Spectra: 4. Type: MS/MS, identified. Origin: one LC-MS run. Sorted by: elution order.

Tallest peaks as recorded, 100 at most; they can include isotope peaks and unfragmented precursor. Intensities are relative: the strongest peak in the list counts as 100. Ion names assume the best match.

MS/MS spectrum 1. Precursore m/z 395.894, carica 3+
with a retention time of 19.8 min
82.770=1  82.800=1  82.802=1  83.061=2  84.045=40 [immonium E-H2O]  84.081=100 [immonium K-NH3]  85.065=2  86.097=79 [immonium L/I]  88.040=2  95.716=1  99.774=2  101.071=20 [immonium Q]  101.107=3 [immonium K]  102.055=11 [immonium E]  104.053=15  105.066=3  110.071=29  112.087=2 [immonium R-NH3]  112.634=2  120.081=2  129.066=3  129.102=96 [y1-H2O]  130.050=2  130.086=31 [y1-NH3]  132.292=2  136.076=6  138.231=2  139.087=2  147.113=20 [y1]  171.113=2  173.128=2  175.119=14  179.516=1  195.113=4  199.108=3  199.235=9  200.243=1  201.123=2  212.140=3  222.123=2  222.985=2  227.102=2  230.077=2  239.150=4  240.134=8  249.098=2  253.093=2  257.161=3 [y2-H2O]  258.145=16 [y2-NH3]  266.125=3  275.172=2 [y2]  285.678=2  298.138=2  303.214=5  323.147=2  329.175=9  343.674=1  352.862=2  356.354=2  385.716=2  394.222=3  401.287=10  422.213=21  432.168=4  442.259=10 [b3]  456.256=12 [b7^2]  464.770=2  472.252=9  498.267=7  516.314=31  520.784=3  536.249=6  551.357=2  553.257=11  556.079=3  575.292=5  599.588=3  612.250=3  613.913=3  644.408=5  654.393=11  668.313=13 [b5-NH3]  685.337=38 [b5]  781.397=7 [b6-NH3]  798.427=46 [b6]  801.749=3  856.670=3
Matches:
1. RRENELIQK, firm, 98%

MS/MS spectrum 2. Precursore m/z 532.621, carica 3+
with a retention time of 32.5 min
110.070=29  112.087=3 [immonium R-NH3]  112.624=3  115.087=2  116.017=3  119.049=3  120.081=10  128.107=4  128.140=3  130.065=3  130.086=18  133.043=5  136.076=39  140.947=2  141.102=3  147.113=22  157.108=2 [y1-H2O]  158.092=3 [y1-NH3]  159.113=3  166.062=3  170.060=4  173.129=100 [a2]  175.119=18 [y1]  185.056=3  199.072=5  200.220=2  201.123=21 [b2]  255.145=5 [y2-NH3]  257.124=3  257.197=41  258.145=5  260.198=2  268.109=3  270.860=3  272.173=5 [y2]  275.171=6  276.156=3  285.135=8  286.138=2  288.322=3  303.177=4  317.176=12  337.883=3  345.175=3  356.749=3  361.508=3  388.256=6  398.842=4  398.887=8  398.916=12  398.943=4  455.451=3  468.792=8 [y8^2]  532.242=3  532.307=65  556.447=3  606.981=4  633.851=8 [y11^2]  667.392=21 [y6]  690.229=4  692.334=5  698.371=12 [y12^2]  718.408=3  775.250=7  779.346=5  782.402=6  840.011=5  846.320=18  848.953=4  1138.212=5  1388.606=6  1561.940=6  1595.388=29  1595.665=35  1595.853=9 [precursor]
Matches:
1. SIESQDIRPQVAPR, good, 90%

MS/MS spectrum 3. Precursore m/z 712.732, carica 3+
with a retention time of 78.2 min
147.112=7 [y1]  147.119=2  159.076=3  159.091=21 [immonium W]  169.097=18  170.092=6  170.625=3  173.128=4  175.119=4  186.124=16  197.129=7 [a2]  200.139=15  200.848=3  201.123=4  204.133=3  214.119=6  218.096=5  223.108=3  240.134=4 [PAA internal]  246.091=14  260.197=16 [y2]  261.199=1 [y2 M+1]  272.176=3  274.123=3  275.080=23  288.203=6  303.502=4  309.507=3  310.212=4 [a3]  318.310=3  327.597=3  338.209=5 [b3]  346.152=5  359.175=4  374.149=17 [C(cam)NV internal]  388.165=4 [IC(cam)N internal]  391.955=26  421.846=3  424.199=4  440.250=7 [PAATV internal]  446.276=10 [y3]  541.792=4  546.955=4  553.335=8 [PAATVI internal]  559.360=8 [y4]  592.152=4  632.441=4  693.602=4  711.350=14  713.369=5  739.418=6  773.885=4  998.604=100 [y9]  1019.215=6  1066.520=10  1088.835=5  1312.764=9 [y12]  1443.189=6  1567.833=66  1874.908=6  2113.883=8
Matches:
1. (pyro)-QIIC(cam)NVLDAKPAATVIWLK, good, 90%

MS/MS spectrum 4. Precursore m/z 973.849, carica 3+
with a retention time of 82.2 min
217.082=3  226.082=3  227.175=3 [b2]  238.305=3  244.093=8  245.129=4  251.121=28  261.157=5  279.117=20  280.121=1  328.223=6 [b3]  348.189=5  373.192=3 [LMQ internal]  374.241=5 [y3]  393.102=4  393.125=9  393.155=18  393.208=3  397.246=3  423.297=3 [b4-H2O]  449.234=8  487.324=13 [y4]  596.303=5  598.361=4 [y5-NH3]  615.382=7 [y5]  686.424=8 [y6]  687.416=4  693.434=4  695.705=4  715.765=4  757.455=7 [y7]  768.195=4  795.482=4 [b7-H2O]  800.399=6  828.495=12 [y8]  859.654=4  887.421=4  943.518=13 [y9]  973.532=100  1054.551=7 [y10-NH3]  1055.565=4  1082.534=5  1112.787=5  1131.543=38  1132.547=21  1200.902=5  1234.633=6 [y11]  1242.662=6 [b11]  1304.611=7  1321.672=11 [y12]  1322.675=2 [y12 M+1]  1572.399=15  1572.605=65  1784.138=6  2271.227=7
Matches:
1. LLTLMQLSENVNELSYQDAAAQLNLK, good, 90%
Another precursor seems to contribute: MFFGTDDPFSGFFTSGGK/2 at m/z 972.93, with 261.157 [y3], 279.117 [b2], 348.189 [y4], 449.234 [y5], 596.303 [y6], 887.421 [y9], 1131.543 [y11]

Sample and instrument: The sample was prepared from Schistosoma mansoni. Recorded for this sample: material: esophageal fragment; time: adult, 45 days after mouse infection. Peptides were produced with trypsin as the protease.